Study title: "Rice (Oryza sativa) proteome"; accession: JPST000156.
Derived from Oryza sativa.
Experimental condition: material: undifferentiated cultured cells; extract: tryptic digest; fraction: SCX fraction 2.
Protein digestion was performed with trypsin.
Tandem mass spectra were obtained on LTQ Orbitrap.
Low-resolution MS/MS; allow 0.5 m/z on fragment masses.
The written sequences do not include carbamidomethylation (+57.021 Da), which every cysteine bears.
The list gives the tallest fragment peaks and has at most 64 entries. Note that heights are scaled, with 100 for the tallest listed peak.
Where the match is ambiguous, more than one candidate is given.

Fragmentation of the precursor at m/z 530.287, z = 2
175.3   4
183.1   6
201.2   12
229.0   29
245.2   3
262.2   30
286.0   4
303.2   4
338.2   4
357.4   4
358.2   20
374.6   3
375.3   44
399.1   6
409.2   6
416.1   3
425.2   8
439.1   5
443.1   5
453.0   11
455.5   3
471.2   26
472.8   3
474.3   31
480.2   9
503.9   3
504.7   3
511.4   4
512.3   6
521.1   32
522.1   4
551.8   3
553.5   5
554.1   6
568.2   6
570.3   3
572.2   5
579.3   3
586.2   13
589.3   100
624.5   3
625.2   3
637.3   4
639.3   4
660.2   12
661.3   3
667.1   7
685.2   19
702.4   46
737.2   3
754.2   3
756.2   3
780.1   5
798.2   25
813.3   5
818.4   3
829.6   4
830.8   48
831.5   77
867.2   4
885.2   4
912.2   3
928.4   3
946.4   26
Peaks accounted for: 262.2 -> y2 +SR, 375.3 -> y3 +L, 474.3 -> y4 +V, 589.3 -> y5 +D, 702.4 -> y6 +L, 831.5 -> y7 +E, 946.4 -> y8 +D, 229.0 -> b2 +ID, 358.2 -> b3 +E, 471.2 -> b4 +L, 586.2 -> b5 +D, 685.2 -> b6 +V, 813.3 -> y7-H2O, 928.4 -> y8-H2O, 568.2 -> b5-H2O, 201.2 -> a2, 521.1 -> prec-H2O²⁺
Leading candidate: IDELDVLSR
P(correct): 0.99
Not ruled out: n/a
Modifications: none; Intensity explained: 65%; Bonds covered: 7 of 8; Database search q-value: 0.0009; Precursor neutral mass: 1058.559 Da; Residues the ladder does not order: S8-R9